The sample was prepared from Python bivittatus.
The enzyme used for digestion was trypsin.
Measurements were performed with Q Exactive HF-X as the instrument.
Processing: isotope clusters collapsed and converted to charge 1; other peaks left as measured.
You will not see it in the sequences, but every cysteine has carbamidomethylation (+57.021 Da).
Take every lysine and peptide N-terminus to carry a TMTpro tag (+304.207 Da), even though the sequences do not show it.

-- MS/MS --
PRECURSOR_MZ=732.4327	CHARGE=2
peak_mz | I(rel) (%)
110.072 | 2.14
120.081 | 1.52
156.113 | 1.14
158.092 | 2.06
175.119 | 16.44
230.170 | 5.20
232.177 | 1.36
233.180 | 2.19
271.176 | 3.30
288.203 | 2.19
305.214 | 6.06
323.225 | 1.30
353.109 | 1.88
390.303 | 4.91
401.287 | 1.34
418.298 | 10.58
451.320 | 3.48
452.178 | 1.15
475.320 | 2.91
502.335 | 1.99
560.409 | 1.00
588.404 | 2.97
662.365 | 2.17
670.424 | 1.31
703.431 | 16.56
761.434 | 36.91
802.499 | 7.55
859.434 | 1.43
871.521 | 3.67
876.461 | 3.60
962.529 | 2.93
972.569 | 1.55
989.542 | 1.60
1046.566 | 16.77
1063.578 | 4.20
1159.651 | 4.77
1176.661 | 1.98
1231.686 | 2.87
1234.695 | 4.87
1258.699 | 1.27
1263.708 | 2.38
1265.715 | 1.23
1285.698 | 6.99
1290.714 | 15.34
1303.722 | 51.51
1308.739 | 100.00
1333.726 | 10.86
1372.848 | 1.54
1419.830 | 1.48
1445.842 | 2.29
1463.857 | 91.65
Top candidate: LGLDVCTILR
Est. probability: 99%
Matched intensity: 51%
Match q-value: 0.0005
Protein match: Phosphomevalonate kinase (PMVK, A0A9F2RAX4)
Protein's organism: Python bivittatus
Neutral mass: 1462.851 Da
Interpreted peaks:
175.119,y1
288.203,y2
401.287,y3
502.335,y4
662.365,y5
761.434,y6
876.461,y7
989.542,y8
1046.566,y9
418.298,b1
475.320,b2
588.404,b3
703.431,b4
802.499,b5
962.529,b6
1063.578,b7
1176.661,b8
158.092,y1-NH3
271.176,y2-NH3
859.434,y7-NH3
390.303,a1
560.409,a3
1463.857,parent
305.214,intact tag